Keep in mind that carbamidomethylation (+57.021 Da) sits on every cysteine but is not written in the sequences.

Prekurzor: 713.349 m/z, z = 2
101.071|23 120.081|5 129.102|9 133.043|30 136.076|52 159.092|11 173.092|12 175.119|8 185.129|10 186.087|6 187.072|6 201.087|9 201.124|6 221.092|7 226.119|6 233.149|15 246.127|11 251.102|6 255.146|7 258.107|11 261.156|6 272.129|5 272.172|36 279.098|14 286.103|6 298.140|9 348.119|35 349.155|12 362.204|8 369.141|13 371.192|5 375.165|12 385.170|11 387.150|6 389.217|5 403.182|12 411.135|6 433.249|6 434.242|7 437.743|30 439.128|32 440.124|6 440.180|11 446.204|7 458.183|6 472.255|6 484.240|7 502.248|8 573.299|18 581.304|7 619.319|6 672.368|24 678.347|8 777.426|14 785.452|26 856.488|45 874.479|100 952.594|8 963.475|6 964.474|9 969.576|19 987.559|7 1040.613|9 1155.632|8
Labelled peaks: 175.119 y1+, 581.304 y5+, 777.426 y7+, 389.217 y7++, 874.479 y8+, 437.743 y8++, 987.559 y9+, 279.098 b2+, 439.128 b3+, 251.102 a2+, 411.135 a3+, 120.081 immonium F, 133.043 immonium C(cam), 136.076 immonium Y
Suggested sequence: YDCLPPVFATSR
Confidence: 99%
Modified residues: only the fixed ones | Formula: C64H96N16O19S | Intensity explained: 35% | Protein: Uncharacterized protein (CHLRE_07g321400v5, A0A2K3DJ22) | Location: 1268-1279 | Species: Chlamydomonas reinhardtii | Measured neutral mass: 1424.683 Da
Probable second peptide in the scan: EAADALALVTAEPR (2+, m/z 713.88): 201.087 b2+, 272.172 y2+, 387.150 b4+, 472.255 y4+, 573.299 y5+, 672.368 y6+, 785.452 y7+, 856.488 y8+, 969.576 y9+, 1040.613 y10+, 1155.632 y11+

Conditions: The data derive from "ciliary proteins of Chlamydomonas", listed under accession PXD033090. The sample originates from Chlamydomonas reinhardtii. Experimental condition: strain: 21gr (CC-1690, mt+); genotype: wild type; material: cilia. Proteolytic enzyme: trypsin. Precursors were fragmented using HCD; instrument: Q Exactive HF.